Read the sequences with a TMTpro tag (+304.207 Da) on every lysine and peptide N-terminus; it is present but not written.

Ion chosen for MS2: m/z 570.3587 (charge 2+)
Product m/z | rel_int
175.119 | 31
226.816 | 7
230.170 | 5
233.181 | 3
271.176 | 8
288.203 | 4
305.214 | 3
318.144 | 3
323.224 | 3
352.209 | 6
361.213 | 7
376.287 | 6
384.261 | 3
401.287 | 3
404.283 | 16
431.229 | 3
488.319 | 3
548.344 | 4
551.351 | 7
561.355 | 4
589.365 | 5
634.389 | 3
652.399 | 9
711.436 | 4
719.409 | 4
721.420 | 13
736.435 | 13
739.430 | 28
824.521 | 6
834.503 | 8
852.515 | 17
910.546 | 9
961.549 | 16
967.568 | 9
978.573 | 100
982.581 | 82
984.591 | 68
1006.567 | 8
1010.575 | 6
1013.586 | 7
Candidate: VFTSLLR 99%
Modified residues: only the fixed ones; Molecular formula: C47[13C]7H91N11[15N]2O13; Calculated monoisotopic mass: 1138.7035 Da; Intensity explained: 37%; Measured neutral mass: 1138.703 Da
Labelled peaks:
- y1+, 175.12
- y2-NH3+, 271.18
- y2+, 288.20
- tag ion, 305.21
- a1+, 376.29
- y3-NH3+, 384.26
- y3+, 401.29
- b1+, 404.28
- y4+, 488.32
- b2+, 551.35
- parent-H2O++, 561.36
- y5+, 589.37
- b3-H2O+, 634.39
- b3+, 652.40
- a4+, 711.44
- y6-NH3+, 719.41
- b4-H2O+, 721.42
- y6+, 736.44
- b4+, 739.43
- a5+, 824.52
- b5-H2O+, 834.50
- b5+, 852.52

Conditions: Proteolysis was carried out with trypsin. The measurements were made on Orbitrap Fusion Lumos.